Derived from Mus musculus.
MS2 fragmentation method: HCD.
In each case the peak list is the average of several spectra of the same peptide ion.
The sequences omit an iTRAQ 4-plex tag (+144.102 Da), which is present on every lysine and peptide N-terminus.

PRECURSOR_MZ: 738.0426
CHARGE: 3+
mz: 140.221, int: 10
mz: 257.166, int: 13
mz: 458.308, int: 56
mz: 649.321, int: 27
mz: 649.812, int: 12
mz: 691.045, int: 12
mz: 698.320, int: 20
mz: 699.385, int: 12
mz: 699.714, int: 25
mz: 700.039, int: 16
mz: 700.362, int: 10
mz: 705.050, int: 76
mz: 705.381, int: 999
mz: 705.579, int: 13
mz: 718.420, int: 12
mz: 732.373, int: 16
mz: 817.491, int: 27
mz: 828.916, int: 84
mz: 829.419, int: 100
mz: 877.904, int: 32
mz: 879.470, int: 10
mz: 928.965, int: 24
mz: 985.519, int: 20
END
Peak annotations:
y11²⁺	698.320
y14²⁺	877.904
b3	458.308
b5	718.420
b6	817.491
b14²⁺	879.470
y4-H3PO4²⁺	257.166
y11-H3PO4²⁺	649.321
y14-H3PO4²⁺	828.916
y16-H3PO4²⁺	928.965
precursor-H3PO4³⁺	705.381
precursor-NH3³⁺	732.373
y14-H3PO4²⁺ M+1	829.419
Proposed peptide: LTVPYVPQVTDEDRLS(+79.97)R
Match confidence: 85%
Explained intensity: 87%
From protein: Protein EFR3 homolog A (Efr3a, Q8BG67)
Species: Mus musculus